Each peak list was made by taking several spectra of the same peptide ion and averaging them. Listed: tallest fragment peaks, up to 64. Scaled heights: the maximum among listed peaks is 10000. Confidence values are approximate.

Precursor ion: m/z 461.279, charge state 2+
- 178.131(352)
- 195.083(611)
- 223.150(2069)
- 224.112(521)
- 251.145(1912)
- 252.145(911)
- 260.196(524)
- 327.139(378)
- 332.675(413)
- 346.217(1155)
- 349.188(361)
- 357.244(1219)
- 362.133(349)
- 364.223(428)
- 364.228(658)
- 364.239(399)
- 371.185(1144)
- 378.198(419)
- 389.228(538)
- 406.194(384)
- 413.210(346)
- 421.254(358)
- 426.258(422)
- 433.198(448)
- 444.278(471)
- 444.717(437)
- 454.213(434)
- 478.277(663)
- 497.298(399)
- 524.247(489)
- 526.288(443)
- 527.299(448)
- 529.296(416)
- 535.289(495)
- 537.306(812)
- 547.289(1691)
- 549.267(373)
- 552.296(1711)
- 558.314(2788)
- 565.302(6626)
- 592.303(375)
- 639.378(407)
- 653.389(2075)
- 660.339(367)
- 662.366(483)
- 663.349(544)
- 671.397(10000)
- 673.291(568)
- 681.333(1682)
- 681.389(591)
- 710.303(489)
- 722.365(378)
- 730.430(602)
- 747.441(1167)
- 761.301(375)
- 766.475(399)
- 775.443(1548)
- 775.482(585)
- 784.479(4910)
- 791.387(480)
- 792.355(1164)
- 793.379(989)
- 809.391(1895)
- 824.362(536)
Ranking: {"HILGGSPLK": 0.99}
Mods: none
Molecular formula: C42H72N12O11
Monoisotopic mass: 920.5444 Da
Share of listed intensity explained: 62%
Cleavages seen: 8 of 8
Order not fixed by the main ion series: none
Assigned peaks:
- 223.150: a2
- 251.145: b2
- 260.196: y2
- 346.217: b3-H2O
- 357.244: y3
- 364.239: b3
- 421.254: b4
- 426.258: y4-H2O
- 444.278: y4
- 478.277: b5
- 537.306: a6
- 547.289: b6-H2O
- 558.314: y6
- 565.302: b6
- 653.389: y7-H2O
- 662.366: b7
- 671.397: y7
- 747.441: a8
- 766.475: y8-H2O
- 775.443: b8
- 784.479: y8

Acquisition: The sample material stems from Zea mays. Ion dissociation was performed by CID.